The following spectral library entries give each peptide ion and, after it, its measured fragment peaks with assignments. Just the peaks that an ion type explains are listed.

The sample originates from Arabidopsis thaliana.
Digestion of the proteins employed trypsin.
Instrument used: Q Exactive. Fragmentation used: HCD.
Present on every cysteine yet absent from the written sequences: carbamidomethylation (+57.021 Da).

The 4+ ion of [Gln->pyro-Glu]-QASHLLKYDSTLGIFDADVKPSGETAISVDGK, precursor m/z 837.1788
319.161 11 y3
379.172 10 a4
407.163 21 b4
449.166 16 int. FDAD
492.257 13 a5
505.260 28 y5
520.252 41 b5
580.794 18 y12++
605.303 14 b11-H2O++
618.346 10 y6
633.338 40 b6
644.840 13 y13++
690.355 8 b13-H2O++
690.855 9 b13-H2O++ M+1
694.372 8 y14++
699.354 19 b13++
787.409 13 y16++
790.438 8 y8
844.916 15 y17++
918.456 41 y18++
974.987 8 y19++
976.494 14 y10
979.973 9 b18++
1003.504 27 y20++
1039.516 12 b9
1063.514 13 y11
1160.578 100 y12
1227.611 10 b11
1288.669 18 y13
Match probability: 0.99

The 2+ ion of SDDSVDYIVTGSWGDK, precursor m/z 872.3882
136.076 7 Imm-Y
175.072 9 a2
203.067 35 b2
279.099 11 int. DY
300.083 14 b3-H2O
302.136 12 y3-NH3
318.093 41 b3
319.162 17 y3
387.115 42 b4-H2O
392.182 8 int. DYI
405.124 27 b4
417.161 10 int. DDSV
476.199 13 a5
486.182 16 b5-H2O
504.195 11 b5
505.239 26 y4
592.277 21 y5
601.212 8 b6-H2O
619.221 8 b6
649.295 50 y6
732.328 8 y7-H2O
750.341 86 y7
782.288 7 b7
849.409 100 y8
962.492 57 y9
1125.553 44 y10
1240.585 78 y11
1339.641 9 y12
1426.690 11 y13
Match probability: 0.99